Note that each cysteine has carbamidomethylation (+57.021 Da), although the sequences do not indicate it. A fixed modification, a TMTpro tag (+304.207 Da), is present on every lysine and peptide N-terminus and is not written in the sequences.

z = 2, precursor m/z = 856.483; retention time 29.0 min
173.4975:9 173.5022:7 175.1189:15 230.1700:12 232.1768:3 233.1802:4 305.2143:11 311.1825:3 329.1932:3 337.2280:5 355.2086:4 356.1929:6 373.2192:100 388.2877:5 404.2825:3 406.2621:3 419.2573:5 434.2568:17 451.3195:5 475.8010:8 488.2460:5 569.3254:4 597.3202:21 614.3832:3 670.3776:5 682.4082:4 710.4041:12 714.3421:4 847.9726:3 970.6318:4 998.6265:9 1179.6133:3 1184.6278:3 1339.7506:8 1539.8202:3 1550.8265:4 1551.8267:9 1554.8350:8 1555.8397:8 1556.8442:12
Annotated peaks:
- y1+, 175.12
- tag ion, 305.21
- y3-H2O+, 355.21
- y3-NH3+, 356.19
- y3+, 373.22
- b1+, 419.26
- y4+, 488.25
- b6++, 670.38
- y6+, 714.34
- prec-NH3++, 847.97
- a3+, 970.63
- b3+, 998.63
- b6+, 1339.75
Best match: NFKPEDPTR
ID confidence: 95%
Could also be: none close
PTMs: only the fixed ones; Intensity explained: 50%; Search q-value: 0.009; From protein: Dynamin-3 (Dnm3, Q08877); Protein positions: 316-324; Residues the ladder does not order: F2-K3, P4-E5, P7-T8

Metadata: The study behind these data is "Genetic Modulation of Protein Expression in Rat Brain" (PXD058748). Species sampled: Rattus norvegicus. Sample conditions: material: whole brain. The digesting enzyme was trypsin. Run on Orbitrap Fusion, fragmented with HCD.